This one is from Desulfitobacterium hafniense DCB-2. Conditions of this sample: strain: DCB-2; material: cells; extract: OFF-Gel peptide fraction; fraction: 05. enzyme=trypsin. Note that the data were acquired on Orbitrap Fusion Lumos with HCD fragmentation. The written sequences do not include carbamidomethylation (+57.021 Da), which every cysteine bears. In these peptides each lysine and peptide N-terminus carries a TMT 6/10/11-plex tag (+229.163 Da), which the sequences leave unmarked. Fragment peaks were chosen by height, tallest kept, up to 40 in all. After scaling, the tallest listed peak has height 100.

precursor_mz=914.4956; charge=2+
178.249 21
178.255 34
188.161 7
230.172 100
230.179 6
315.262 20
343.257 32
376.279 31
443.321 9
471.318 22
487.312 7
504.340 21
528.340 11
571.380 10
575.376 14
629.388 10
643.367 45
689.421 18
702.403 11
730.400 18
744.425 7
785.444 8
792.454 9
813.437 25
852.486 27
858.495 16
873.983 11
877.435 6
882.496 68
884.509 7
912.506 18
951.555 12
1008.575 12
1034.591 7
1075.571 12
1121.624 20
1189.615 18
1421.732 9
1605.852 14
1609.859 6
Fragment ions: y(1) +K = 376.279, y(2) +Q = 504.340, y(3) +A = 575.376, y(4) +N = 689.421, y(5) +Y = 852.486, y(6) +V = 951.555, b(1) +L = 343.257, b(2) +Q = 471.318, b(3) +G = 528.340, b(4) +D = 643.367, b(5) +S = 730.400, b(6) +M(ox) = 877.435, y(2)-NH3 = 487.312, y(7)-CH4SO = 1034.591, y(8)-CH4SO = 1121.624, y(11)-CH4SO = 1421.732, b(6)-CH4SO = 813.437, b(7)-CH4SO = 912.506, b(8)-CH4SO = 1075.571, b(9)-CH4SO = 1189.615, a(1) = 315.262, a(2) = 443.321, a(5) = 702.403, precursor-CH4SO²⁺ = 882.496, whole tag = 230.172
Possible peptides:
  LQGDSM(ox)VYNAQK | 99%
Elemental formula: C73[13C]8H132N18[15N]2O25S; Matched intensity: 76%; Bond coverage: 11 of 11; Species: Desulfitobacterium hafniense; Measured neutral mass: 1826.977 Da; Residues the ladder does not order: none